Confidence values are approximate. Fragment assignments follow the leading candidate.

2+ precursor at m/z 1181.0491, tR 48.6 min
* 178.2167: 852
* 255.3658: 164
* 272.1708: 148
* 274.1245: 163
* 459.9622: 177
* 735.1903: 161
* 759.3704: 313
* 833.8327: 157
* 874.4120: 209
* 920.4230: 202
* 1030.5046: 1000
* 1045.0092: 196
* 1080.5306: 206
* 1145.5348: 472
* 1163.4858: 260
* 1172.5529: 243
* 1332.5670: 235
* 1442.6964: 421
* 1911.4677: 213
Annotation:
mz,ion
272.17,y2
874.41,y7
1030.50,y9
1145.53,y10
1442.70,y13
274.12,b2
759.37,b6
920.42,b16(2+)
1172.55,prec-NH3(2+)
ID: LC[Carbamidomethyl]LKEDC[Carbamidomethyl]PSLN[Deamidated]GVHNTSYPR - highly likely
Modifications: carbamidomethylation on C2, carbamidomethylation on C7 and deamidation on N11
Calculated mass: 2360.0889 Da
Precursor error: -2.2 ppm
Explained intensity: 55%
Bond coverage: 8 of 19
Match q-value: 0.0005
Precursor neutral mass: 2360.084 Da

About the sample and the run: Material from Homo sapiens was analysed. Enzyme: trypsin. Spectrometer: Orbitrap Fusion Lumos.